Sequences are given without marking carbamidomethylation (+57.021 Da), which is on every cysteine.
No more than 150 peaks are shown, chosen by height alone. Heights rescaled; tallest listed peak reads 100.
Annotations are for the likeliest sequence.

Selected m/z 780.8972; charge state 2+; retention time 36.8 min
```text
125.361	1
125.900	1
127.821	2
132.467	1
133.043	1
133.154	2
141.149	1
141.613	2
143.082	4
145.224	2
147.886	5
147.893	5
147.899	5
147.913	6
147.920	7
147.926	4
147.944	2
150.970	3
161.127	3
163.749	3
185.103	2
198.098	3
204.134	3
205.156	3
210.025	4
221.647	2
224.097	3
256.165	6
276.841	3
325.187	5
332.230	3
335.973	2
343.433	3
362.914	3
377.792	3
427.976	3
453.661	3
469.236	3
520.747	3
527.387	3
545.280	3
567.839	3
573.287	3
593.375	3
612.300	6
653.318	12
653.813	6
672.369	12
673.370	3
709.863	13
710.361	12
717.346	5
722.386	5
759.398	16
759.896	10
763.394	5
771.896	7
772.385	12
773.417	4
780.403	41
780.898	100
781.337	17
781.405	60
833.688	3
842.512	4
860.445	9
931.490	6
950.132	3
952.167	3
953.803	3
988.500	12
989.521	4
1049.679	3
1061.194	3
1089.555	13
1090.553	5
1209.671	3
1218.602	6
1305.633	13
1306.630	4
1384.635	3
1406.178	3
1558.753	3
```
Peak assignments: y2 at 204.134, y3 at 332.230, y6 at 672.369, y7 at 773.417, y8 at 860.445, y9 at 931.490, y10 at 988.500, y11 at 1089.555, y11(2+) at 545.280, y12 at 1218.602, y13 at 1305.633, y13(2+) at 653.318, y14(2+) at 709.863, b1 at 143.082, b2 at 256.165, b5 at 573.287, b3-H2O at 325.187, b6-H2O at 612.300, p-H2O(2+) at 771.896, p-NH3(2+) at 772.385, p(2+) at 780.898, y6 isotope at 673.370, y14(2+) isotope at 710.361, p(2+) isotope at 781.405, y11 isotope at 1090.553, y13 isotope at 1306.630
Candidate sequences: {"(+43.01)-VISETGASTPQDKGK": "leaning"}
Observed mass: 1559.780 Da

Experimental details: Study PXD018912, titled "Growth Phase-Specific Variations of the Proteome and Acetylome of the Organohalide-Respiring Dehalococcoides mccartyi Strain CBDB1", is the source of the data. Sample source (organism): Dehalococcoides mccartyi CBDB1. Recorded for this sample: strain: CBDB1; material: cells; medium: carbonate-buffered synthetic medium with acetate, hydrogen and 1,2,3-trichlorobenzene. Digestion protease: trypsin.